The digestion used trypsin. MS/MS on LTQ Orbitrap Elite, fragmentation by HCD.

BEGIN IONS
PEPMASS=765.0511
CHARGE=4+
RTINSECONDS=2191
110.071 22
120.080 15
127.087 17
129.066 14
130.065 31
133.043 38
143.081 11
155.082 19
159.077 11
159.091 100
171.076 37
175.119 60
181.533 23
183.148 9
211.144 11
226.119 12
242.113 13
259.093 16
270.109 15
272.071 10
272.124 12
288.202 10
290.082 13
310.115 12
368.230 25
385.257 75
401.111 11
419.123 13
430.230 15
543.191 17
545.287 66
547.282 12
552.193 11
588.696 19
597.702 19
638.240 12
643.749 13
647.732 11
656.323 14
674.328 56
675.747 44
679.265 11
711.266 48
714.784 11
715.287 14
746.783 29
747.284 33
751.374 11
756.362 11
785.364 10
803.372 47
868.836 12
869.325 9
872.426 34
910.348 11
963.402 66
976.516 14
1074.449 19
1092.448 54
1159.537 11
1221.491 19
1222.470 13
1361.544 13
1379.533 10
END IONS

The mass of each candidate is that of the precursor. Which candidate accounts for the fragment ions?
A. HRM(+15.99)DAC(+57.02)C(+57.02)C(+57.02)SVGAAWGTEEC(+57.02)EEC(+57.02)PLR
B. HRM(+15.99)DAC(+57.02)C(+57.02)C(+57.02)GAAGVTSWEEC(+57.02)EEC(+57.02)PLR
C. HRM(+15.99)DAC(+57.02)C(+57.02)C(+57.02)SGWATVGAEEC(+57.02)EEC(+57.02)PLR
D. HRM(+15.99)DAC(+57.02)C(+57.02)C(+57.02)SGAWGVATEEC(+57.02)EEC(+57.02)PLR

A (HRM(+15.99)DAC(+57.02)C(+57.02)C(+57.02)SVGAAWGTEEC(+57.02)EEC(+57.02)PLR). Matched b and y ions by option: 13 for A, 9 for B, 10 for C and 10 for D.

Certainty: 99%
Explained peaks: 110.07 imm H | 129.07 internal GA | 133.04 imm C(cam) | 143.08 internal AA | 159.08 internal GT | 159.09 imm W | 175.12 y1 | 183.15 internal PL-CO | 211.14 internal PL | 259.09 internal EE | 270.11 b4-NH3++ | 272.07 internal EC(+57.02)-H2O | 288.20 y2 | 290.08 internal EC(+57.02) | 368.23 y3-NH3 | 385.26 y3 | 401.11 internal EEC(+57.02)-H2O | 419.12 internal EEC(+57.02) | 545.29 y4 | 588.70 b9-H2O++ | 597.70 b9++ | 656.32 y5-H2O | 674.33 y5 | 675.75 b11++ | 711.27 b12++ | 746.78 b13++ | 747.28 b13++ M+1 | 785.36 y6-H2O | 803.37 y6 | 910.35 b16-NH3++ | 963.40 y7 | 1092.45 y8 | 1221.49 y9 | 1361.54 y11-H2O